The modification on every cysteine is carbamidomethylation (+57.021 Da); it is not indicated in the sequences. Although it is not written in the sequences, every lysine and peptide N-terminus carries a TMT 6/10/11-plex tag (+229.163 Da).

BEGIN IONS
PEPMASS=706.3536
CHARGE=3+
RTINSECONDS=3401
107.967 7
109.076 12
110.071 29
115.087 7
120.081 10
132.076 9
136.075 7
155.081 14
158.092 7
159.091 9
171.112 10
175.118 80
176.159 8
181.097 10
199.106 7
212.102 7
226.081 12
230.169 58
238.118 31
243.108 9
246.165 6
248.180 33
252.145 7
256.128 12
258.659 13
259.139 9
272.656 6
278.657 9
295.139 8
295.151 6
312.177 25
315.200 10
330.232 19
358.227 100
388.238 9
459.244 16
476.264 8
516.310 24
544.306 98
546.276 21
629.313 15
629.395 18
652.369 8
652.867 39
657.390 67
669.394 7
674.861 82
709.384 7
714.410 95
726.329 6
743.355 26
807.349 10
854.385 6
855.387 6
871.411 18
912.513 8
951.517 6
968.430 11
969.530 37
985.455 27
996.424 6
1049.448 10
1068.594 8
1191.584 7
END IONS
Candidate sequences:
#1 QWIGPTGVNQNM[Oxidation]SFHR: 99%
Mods: oxidation on M12
Calculated mass: 2116.0475 Da
Error: -4.0 ppm
Explained intensity: 72%
Backbone bonds with an ion: 12 of 15
Order taken from the database: P5-T6, N9-Q10, N11-M12
Fragment assignments: 110.071 [immonium H]; 120.081 [immonium F]; 155.081 [internal GP]; 158.092 [y1-NH3]; 159.091 [immonium W]; 171.112 [internal IG]; 175.118 [y1]; 181.097 [internal PT-H2O]; 199.106 [internal PT]; 230.169 [tag ion]; 238.118 [internal GPT-H2O]; 243.108 [internal NQ]; 256.128 [internal GPT]; 295.151 [y2-NH3]; 312.177 [y2]; 330.232 [a1]; 358.227 [b1]; 459.244 [y3]; 516.310 [a2]; 544.306 [b2]; 546.276 [y4]; 629.313 [y5-CH4SO]; 629.395 [a3]; 657.390 [b3]; 714.410 [b4]; 743.355 [y6-CH4SO]; 807.349 [y6]; 871.411 [y15-H2O 2+]; 912.513 [b6]; 951.517 [b7-H2O]; 969.530 [b7]; 985.455 [y8-CH4SO]; 1049.448 [y8]; 1068.594 [b8]

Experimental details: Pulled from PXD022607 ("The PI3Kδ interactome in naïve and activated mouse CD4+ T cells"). The material is from Mus musculus. Sample conditions: material: CD4+ T cell blasts; extract: streptavidin affinity purification; mixed: p110δ-AviTag vs control pull-down, unstimulated vs TCR-stimulated. Proteins were cut into peptides with trypsin. The instrument in this experiment was Q Exactive Plus; ions were fragmented by HCD.